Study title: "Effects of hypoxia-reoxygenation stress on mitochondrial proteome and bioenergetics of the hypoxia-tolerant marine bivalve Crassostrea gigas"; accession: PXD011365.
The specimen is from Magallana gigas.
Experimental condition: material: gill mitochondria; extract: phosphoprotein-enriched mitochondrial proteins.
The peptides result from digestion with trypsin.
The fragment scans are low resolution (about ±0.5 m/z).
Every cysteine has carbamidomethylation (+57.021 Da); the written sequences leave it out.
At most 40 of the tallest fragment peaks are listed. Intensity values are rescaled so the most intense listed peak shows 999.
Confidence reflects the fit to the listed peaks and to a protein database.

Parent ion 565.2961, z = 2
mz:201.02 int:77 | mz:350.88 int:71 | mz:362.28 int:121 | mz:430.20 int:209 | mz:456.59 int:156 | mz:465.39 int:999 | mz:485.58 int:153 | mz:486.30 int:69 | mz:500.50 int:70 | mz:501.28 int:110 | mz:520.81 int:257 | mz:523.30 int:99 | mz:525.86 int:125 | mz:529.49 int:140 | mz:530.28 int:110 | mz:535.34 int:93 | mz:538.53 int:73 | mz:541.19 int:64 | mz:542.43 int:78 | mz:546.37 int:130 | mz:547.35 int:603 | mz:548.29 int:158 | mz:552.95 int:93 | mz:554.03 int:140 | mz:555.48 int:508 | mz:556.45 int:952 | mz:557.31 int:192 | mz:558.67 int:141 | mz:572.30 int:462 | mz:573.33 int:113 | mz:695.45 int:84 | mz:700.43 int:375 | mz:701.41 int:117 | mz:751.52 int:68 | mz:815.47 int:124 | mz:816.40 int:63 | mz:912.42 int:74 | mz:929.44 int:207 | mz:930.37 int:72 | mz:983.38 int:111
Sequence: AENDKPLSGAK (0.99)
Elemental formula: C47H80N14O18; Theoretical neutral mass: 1128.5775 Da; Precursor mass error: +0.1 ppm; Intensity explained: 54%; Backbone bonds with an ion: 6 of 10
Fragment ions: 201.02 [b(2)]; 350.88 [y(7)(2+)]; 362.28 [y(4)]; 430.20 [b(4)]; 465.39 [y(9)(2+)]; 541.19 [b(5)-17]; 556.45 [precursor-18(2+)]; 572.30 [y(6)]; 573.33 [y(6) 13C]; 700.43 [y(7)]; 701.41 [y(7) 13C]; 751.52 [b(7)-17]; 815.47 [y(8)]; 816.40 [y(8) 13C]; 929.44 [y(9)]; 930.37 [y(9) 13C]; 983.38 [b(10)]